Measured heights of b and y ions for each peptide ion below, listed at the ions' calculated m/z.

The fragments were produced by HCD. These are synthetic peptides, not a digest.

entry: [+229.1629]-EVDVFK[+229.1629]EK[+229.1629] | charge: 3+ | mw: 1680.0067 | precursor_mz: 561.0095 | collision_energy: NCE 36
Product m/z  RelativeIntensity  Annotation
359.213  31.2  b1
376.276  25.0  y1
431.792  6.2  y3++
458.281  12.5  b2
505.318  31.2  y2
554.860  100.0  y5++
573.308  68.8  b3
588.855  18.8  b6++
612.374  25.0  y6++
653.376  18.8  b7++
661.908  37.5  y7++
672.377  12.5  b4
819.445  6.2  b5
1009.645  6.2  y4

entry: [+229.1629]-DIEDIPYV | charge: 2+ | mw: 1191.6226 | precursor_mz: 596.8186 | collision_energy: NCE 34
Product m/z  RelativeIntensity  Annotation
118.086  1.0  y1
281.150  12.0  y2
345.197  3.0  b1
378.202  30.0  y3
458.281  3.0  b2
587.324  3.0  b3
702.351  100.0  b4
815.435  60.0  b5
1075.551  2.0  b7

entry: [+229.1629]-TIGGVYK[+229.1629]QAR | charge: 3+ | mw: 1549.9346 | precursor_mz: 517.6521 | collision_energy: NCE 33
Product m/z  RelativeIntensity  Annotation
175.119  64.5  y1
246.156  3.2  y2
331.218  29.0  b1
374.215  6.5  y3
444.302  9.7  b2
447.772  9.7  y5++
497.306  9.7  y6++
501.323  6.5  b3
525.817  6.5  y7++
554.327  35.5  y8++
558.345  45.2  b4
589.371  93.6  b7++
610.869  61.3  y9++
653.400  74.2  b8++
657.413  41.9  b5
688.919  100.0  b9++

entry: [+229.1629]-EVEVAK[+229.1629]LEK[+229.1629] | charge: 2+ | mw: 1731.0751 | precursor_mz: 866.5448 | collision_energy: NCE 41
Product m/z  RelativeIntensity  Annotation
359.213  82.0  b1
376.276  64.0  y1
458.281  32.0  b2
505.318  18.0  y2
587.324  100.0  b3
618.402  43.0  y3
686.392  48.0  b4
687.442  17.0  y8++
757.429  38.0  b5
975.660  34.0  y4
1046.697  52.0  y5
1114.687  37.0  b6
1145.766  35.0  y6
1356.814  18.0  b8
1373.877  18.0  y8

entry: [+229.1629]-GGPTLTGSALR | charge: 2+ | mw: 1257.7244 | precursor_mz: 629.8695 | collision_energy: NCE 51
Product m/z  RelativeIntensity  Annotation
175.119  100.0  y1
287.192  32.0  b1
288.203  10.0  y2
344.213  50.0  b2
359.240  6.0  y3
441.266  7.0  b3
446.272  4.0  y4
503.294  9.0  y5
542.314  85.0  b4
604.341  6.0  y6
655.398  25.0  b5
717.425  3.0  y7
756.445  7.0  b6
813.467  8.0  b7
818.473  2.0  y8
900.499  5.0  b8
915.526  1.0  y9
972.547  1.0  y10

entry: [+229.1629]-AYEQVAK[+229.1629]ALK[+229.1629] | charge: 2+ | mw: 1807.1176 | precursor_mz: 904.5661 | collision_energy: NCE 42
Product m/z  RelativeIntensity  Annotation
301.207  100.0  b1
376.276  70.0  y1
464.271  43.0  b2
489.360  29.0  y2
494.850  4.0  y5++
544.384  2.0  y6++
560.397  36.0  y3
593.313  66.0  b3
608.413  3.0  y7++
624.871  12.0  b7++
660.390  6.0  b8++
672.934  1.0  y8++
716.932  2.0  b9++
721.372  82.0  b4
754.466  3.0  y9++
820.440  38.0  b5
891.477  26.0  b6
917.655  15.0  y4
988.692  20.0  y5
1087.760  8.0  y6
1215.819  6.0  y7
1248.735  19.0  b7
1319.772  8.0  b8
1344.861  4.0  y8
1432.856  3.0  b9
1507.925  2.0  y9

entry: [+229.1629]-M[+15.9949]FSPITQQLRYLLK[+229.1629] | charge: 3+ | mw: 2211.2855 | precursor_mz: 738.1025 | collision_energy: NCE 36
Product m/z  RelativeIntensity  Annotation
376.276  72.3  y1
377.206  23.1  b1
461.308  6.2  y5++
489.360  53.9  y2
517.850  4.6  y6++
524.274  7.7  b2
581.879  6.2  y7++
602.444  32.3  y3
611.306  20.0  b3
645.908  18.5  y8++
696.432  13.8  y9++
724.400  9.2  b10++
752.974  3.1  y10++
765.507  55.4  y4
801.501  100.0  y11++
821.443  18.5  b5
845.017  44.6  y12++
862.474  4.6  b12++
918.551  86.1  y13++
922.491  7.7  b6
1050.549  4.6  b7
1162.751  4.6  y7
1178.608  4.6  b8
1391.857  6.2  y9
1601.994  6.2  y11
1836.094  4.6  y13

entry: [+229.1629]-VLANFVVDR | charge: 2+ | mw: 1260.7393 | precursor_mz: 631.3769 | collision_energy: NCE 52
Product m/z  RelativeIntensity  Annotation
175.119  100.0  y1
290.146  6.0  y2
329.239  49.0  b1
389.214  3.0  y3
442.323  26.0  b2
488.283  2.0  y4
513.360  24.0  b3
627.403  28.0  b4
635.351  1.0  y5
774.471  3.0  b5

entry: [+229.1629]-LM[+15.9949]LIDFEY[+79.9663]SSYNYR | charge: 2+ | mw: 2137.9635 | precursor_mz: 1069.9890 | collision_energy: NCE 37
Product m/z  RelativeIntensity  Annotation
175.119  53.0  y1
338.182  23.0  y2
343.254  100.0  b1
452.225  21.0  y3
490.290  30.0  b2
603.374  20.0  b3
615.289  15.0  y4
702.321  15.0  y5
716.458  14.0  b4
789.353  13.0  y6
831.485  21.0  b5
978.553  7.0  b6
1032.382  17.0  y7
1107.596  8.0  b7
1161.425  6.0  y8
1308.493  52.0  y9
1423.520  21.0  y10
1536.604  14.0  y11
1649.688  10.0  y12

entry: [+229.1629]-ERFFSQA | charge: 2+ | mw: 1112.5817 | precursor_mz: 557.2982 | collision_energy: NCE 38
Product m/z  RelativeIntensity  Annotation
218.114  20.5  y2
305.146  15.9  y3
359.213  25.0  b1
405.229  36.4  b4++
448.745  56.8  b5++
512.774  100.0  b6++
515.314  15.9  b2
662.382  9.1  b3
755.383  18.2  y6
809.451  13.6  b4
896.483  22.7  b5

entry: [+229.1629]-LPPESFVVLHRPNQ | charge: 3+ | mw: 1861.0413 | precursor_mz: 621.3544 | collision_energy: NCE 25
Product m/z  RelativeIntensity  Annotation
147.076  5.0  y1
326.170  18.0  y5++
343.254  18.0  b1
358.172  19.0  y3
382.712  27.0  y6++
432.246  27.0  y7++
440.307  2.0  b2
481.780  14.0  y8++
514.273  34.0  y4
555.314  7.0  y9++
598.830  12.0  y10++
651.332  100.0  y5
666.402  15.0  b4
674.895  15.0  b10++
711.878  1.0  y12++
752.945  29.0  b11++
753.434  48.0  b5
760.404  18.0  y13++
764.416  55.0  y6
858.493  5.0  b13++
863.485  48.0  y7
900.503  37.0  b6
962.553  10.0  y8
999.571  19.0  b7
1098.640  10.0  b8
1211.724  6.0  b9